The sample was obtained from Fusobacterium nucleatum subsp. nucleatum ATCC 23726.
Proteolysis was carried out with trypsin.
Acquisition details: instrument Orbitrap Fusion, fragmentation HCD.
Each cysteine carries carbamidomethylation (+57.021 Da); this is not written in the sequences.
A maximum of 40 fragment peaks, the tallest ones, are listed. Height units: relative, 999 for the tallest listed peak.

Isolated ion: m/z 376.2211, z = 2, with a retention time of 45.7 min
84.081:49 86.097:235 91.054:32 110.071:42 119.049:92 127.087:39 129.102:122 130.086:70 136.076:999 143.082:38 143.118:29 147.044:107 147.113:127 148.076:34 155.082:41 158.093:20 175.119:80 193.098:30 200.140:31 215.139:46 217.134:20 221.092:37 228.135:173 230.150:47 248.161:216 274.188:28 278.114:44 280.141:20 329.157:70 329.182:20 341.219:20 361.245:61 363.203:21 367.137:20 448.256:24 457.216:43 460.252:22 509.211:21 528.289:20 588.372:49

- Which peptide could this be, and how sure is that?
  YGGIITK
Probability: 99%
Runners-up: nothing close

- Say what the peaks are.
  136.076 [Imm-Y], 86.097 [Imm-L/I], 248.161 [y2+], 228.135 [internal GGI], 147.113 [y1+], 129.102 [y1-H2O+], 130.086 [y1-NH3+], 361.245 [y3+], 84.081 [Imm-K-NH3], 588.372 [y6+], 230.150 [y2-H2O+], 215.139 [internal IT], 278.114 [b3+], 221.092 [b2+], 193.098 [a2+], 341.219 [internal GGII]

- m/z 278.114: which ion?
  Peak m/z 278.114 -> b3+: the first 3 residues (YGG), charge 1+.

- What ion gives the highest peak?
  m/z 136.076 represents Imm-Y, namely the immonium ion of tyrosine.